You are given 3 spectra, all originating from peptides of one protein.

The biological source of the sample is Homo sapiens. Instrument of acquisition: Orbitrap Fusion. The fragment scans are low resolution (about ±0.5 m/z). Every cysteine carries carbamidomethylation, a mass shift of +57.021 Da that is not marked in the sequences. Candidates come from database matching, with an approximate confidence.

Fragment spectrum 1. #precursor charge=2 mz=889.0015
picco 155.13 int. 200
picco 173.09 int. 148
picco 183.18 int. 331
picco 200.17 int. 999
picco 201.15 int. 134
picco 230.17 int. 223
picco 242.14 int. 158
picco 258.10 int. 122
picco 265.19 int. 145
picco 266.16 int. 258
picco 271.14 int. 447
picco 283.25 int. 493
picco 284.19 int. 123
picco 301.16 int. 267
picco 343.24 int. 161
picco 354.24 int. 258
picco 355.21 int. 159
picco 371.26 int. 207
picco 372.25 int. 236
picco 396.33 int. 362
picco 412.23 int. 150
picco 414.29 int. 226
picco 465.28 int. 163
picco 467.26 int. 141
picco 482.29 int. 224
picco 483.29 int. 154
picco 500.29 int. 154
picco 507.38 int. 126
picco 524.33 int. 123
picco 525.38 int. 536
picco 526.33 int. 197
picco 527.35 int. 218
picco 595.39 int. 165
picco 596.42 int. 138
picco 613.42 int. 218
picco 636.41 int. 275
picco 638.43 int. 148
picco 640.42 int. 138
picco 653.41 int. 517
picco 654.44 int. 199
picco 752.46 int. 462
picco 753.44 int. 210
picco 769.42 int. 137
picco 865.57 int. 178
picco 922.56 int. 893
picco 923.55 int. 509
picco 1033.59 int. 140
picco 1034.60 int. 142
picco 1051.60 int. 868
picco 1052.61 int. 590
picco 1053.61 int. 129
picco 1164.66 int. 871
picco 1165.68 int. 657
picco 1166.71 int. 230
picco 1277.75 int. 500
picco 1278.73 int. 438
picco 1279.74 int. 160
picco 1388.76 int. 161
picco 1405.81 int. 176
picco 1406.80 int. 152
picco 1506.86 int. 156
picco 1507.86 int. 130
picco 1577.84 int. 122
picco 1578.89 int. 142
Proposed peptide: AQATQLLEGLVQELQK(+8) (0.99)
Fragment annotation: y1 = 155.13 | b2-NH3 = 183.18 | b2 = 200.17 | y2-H2O = 265.19 | y2-NH3 = 266.16 | b3 = 271.14 | y2 = 283.25 | b4-H2O = 354.24 | b4 = 372.25 | y3 = 396.33 | b5-H2O = 482.29 | b5 = 500.29 | y4-H2O = 507.38 | y4 = 525.38 | b6-H2O = 595.39 | b6 = 613.42 | y5-NH3 = 636.41 | y5 = 653.41 | y5 isotope = 654.44 | y6 = 752.46 | y6 isotope = 753.44 | y7 = 865.57 | y8 = 922.56 | y8 isotope = 923.55 | y9-H2O = 1033.59 | y9-NH3 = 1034.60 | y9 = 1051.60 | y9 isotope = 1052.61 | y10 = 1164.66 | y10 isotope = 1165.68 | y11 = 1277.75 | y11 isotope = 1278.73 | y12 = 1405.81 | y12 isotope = 1406.80 | y13 = 1506.86 | y13 isotope = 1507.86 | y14 = 1577.84 | y14 isotope = 1578.89

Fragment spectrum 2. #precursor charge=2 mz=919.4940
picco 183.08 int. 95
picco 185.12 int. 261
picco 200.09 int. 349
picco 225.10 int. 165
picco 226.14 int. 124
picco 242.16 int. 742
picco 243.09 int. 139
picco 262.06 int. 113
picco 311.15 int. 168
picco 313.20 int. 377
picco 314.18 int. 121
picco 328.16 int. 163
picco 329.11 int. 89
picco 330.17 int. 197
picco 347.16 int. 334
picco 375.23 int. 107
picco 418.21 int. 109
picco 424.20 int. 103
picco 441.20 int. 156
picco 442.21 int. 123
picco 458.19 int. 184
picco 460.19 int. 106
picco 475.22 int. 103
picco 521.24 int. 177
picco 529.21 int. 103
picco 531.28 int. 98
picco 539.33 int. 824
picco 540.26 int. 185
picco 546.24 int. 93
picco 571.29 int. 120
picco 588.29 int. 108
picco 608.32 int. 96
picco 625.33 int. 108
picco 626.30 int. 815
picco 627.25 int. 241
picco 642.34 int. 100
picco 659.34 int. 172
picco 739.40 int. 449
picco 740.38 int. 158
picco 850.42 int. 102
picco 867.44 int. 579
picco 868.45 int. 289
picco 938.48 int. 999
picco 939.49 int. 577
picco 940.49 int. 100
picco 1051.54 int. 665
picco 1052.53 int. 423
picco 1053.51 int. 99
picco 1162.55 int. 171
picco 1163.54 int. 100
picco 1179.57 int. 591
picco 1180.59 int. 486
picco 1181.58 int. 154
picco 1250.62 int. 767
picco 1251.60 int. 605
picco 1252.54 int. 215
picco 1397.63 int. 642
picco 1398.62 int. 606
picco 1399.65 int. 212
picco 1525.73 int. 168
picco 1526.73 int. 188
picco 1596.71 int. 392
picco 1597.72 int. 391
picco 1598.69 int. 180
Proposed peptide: IQAQFAQLAQLSPQER(+10) (0.99)
Fragment annotation: y1 = 185.12 | b2-NH3 = 225.10 | b2 = 242.16 | b3 = 313.20 | y2 = 314.18 | b4-NH3 or y3-H2O = 424.20 | b4 = 441.20 | y3 = 442.21 | y4-H2O = 521.24 | y4 = 539.33 | y4 isotope = 540.26 | b5-NH3 = 571.29 | b5 = 588.29 | y5-H2O = 608.32 | y5 = 626.30 | y5 isotope = 627.25 | b6-NH3 = 642.34 | b6 = 659.34 | y6 = 739.40 | y6 isotope = 740.38 | y7-NH3 = 850.42 | y7 = 867.44 | y7 isotope = 868.45 | y8 = 938.48 | y8 isotope = 939.49 | y9 = 1051.54 | y9 isotope = 1052.53 | y10-NH3 = 1162.55 | y10-NH3 isotope = 1163.54 | y10 = 1179.57 | y10 isotope = 1180.59 | y11 = 1250.62 | y11 isotope = 1251.60 | y12 = 1397.63 | y12 isotope = 1398.62 | y13 = 1525.73 | y13 isotope = 1526.73 | y14 = 1596.71 | y14 isotope = 1597.72

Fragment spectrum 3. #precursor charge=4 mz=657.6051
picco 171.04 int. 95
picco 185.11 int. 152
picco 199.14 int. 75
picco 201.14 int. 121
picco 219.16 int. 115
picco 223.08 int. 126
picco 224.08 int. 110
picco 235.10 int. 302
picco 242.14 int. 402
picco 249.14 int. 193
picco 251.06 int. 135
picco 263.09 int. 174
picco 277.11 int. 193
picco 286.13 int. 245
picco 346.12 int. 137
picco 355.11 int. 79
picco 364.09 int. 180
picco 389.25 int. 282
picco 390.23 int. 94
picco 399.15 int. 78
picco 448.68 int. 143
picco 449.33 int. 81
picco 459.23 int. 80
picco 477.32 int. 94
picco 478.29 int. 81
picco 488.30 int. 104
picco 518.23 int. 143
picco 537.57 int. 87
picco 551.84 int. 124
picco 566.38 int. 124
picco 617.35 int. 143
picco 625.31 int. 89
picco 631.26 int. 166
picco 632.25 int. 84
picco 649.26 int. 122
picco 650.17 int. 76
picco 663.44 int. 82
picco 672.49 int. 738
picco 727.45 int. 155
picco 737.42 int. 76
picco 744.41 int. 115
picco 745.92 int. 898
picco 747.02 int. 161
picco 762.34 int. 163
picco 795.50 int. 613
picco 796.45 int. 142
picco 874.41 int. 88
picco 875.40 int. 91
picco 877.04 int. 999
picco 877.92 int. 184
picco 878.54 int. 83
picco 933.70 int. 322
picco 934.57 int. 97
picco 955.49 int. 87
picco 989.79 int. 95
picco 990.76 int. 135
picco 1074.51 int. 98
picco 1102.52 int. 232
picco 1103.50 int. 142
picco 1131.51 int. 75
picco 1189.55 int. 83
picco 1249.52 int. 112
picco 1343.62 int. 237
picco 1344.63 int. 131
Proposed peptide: LGDLSYLIYVFPDR(+10)PK(+8)DEVFSK(+8) (0.99)
Fragment annotation: b2 = 171.04 | y2 = 242.14 | b3 = 286.13 | y3 = 389.25 | y3 isotope = 390.23 | b4 = 399.15 | y11^3 = 448.68 | y4 = 488.30 | y9^2 = 566.38 | y5 = 617.35 | b6-H2O = 631.26 | b6-H2O isotope = 632.25 | b6 = 649.26 | y11-H2O^2 = 663.44 | y11^2 = 672.49 | b7-H2O = 744.41 | y12^2 = 745.92 | b7 = 762.34 | y13^2 = 795.50 | b8 = 875.40 | y14^2 = 877.04 | y15^2 = 933.70 | y9 = 1131.51 | y11 = 1343.62 | y11 isotope = 1344.63

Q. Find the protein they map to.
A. Signal transducer and activator of transcription 5A (STAT5A, P42229).

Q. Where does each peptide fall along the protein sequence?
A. AQATQLLEGLVQELQK (55-70), IQAQFAQLAQLSPQER (182-197), LGDLSYLIYVFPDRPKDEVFSK (660-681).

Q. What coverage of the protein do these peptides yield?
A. 54 out of 794 residues (7%).